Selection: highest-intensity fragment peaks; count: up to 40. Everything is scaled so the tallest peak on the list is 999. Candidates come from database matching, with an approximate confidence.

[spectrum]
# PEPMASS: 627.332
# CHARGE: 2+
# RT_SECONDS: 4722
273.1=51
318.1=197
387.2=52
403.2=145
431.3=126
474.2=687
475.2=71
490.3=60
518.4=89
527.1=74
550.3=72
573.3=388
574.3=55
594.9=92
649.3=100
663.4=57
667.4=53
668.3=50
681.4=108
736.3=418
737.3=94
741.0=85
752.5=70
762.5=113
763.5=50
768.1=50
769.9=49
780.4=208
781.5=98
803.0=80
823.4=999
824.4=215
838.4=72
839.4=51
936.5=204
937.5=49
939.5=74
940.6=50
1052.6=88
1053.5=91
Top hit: FGLISYVPSDR
Match confidence: 99%
Calculated monoisotopic mass: 1252.6452 Da
Matched intensity: 79%
Bonds covered: 5 of 10
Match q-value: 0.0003
From protein: ABC transporter ATP-binding protein (FEF30_03630, A0ABD4SWK5)
Location: 335-345
Organism: Mesomycoplasma hyopneumoniae
Order taken from the database: F1-L3, P8-R11
Assignments:
y4	474.2
y5	573.3
y6	736.3
y7	823.4
y8	936.5
b3	318.1
b4	431.3
b5	518.4
b6	681.4
b7	780.4
y2-NH3	273.1
b6-H2O	663.4
b7-H2O	762.5
a4	403.2
a5	490.3
a7	752.5
y4 isotope	475.2
y5 isotope	574.3
y6 isotope	737.3
b7-H2O isotope	763.5
b7 isotope	781.5
y7 isotope	824.4
y8 isotope	937.5

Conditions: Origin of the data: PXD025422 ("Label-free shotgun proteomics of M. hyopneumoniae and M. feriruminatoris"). The study covers Mesomycoplasma hyopneumoniae 232 and Mycoplasma feriruminatoris. Washed cell pellets lysed in urea or SDS (FASP) buffer, reduced, alkylated, digested with Lys-C then trypsin, C18 desalted; nanoLC C18 120 min gradient on LTQ-Orbitrap Velos Pro, positive DDA top-20 CID. Digest: trypsin. Spectra were acquired by CID fragmentation; the instrument was LTQ Orbitrap Velos. Fragment tolerance: 0.5 m/z.